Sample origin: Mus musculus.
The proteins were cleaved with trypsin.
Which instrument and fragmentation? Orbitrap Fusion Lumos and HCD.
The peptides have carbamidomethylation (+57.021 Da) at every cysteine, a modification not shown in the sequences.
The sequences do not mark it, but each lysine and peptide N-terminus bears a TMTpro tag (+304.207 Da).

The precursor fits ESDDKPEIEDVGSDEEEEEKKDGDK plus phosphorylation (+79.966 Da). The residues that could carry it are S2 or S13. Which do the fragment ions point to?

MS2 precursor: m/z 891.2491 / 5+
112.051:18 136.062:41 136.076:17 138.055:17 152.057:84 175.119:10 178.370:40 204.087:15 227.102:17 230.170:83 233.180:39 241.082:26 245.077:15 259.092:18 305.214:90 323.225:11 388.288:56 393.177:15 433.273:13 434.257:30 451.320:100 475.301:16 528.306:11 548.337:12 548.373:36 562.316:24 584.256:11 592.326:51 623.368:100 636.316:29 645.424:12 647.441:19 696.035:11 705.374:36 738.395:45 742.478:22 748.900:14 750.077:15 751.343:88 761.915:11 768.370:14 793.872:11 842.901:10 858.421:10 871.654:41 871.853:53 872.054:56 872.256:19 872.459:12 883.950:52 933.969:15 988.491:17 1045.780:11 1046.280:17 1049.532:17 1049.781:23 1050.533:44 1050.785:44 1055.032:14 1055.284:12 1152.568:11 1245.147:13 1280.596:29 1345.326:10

On the basis of b5++ at 592.326, b4 at 751.343 and b10++ at 883.950, the site that fits is S13, not S2. The answer is S13, corresponding to ESDDKPEIEDVGS[Phospho]DEEEEEKKDGDK.

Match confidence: very strong
Marked peaks: 305.21 [tag ion]; 434.26 [b1]; 451.32 [y1]; 548.34 [y2-H2O]; 584.26 [int(PEIED)]; 592.33 [b5++]; 623.37 [y3]; 636.32 [b3]; 705.37 [b7++]; 738.40 [y4]; 750.08 [y11+++]; 751.34 [b4]; 761.92 [b8++]; 871.65 [precursor-H3PO4^5]; 871.85 [precursor-H3PO4^5 isotope]; 872.05 [precursor-H3PO4^5 2nd isotope]; 872.26 [precursor-H3PO4^5 3rd isotope]; 883.95 [b10++]; 1245.15 [y14-H3PO4++]